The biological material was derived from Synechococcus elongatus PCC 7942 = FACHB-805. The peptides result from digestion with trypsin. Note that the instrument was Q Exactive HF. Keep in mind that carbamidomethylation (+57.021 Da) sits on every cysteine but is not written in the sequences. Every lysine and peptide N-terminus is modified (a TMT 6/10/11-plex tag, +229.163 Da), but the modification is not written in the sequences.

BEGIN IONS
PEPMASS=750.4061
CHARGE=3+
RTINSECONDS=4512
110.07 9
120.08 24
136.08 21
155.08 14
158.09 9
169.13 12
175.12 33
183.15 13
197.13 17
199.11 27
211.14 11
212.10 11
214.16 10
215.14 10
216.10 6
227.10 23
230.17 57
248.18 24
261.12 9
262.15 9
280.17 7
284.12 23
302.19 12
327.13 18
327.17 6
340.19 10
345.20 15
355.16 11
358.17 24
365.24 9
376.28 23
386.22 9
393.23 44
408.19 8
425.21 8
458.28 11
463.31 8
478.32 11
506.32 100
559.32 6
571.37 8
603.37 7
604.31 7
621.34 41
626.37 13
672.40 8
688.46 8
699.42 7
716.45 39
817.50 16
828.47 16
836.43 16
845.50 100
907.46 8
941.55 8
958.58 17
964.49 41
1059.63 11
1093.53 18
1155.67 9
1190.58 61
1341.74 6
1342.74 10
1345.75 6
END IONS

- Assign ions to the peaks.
  imm. Y = 136.08; y1-NH3 = 158.09; int PV-CO = 169.13; y1 = 175.12; int LP-CO = 183.15; int PV = 197.13; int TP = 199.11; int LP = 211.14; int IT = 215.14; int SQ = 216.10; int PE = 227.10; whole tag = 230.17; y2 = 262.15; int PEG = 284.12; int PLE = 340.19; int PEGA = 355.16; a1 = 365.24; b1 = 393.23; y3-NH3 = 408.19; y3 = 425.21; a2 = 478.32; b2 = 506.32; b3 = 603.37; y5-NH3 = 604.31; y5 = 621.34; a4 = 688.46; b4 = 716.45; a5 = 817.50; y7 = 836.43; b5 = 845.50; y8 = 907.46; b6 = 958.58; y9 = 964.49; b7 = 1059.63; y10 = 1093.53; y11 = 1190.58; b10 = 1342.74

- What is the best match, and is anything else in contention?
  * YLPLEITPEGASQPVYSR, probability 99%

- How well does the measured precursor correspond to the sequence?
  With a calculated m/z of 750.4054, the error comes to +1.0 ppm.

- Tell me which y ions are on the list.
  y1, y2, y3, y5, y7, y8, y9, y10 and y11.

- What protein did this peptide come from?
  Peptidyl-prolyl cis-trans isomerase (Synpcc7942_0653, Q31QI4), residues 140 to 157.

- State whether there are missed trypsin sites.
  It has none.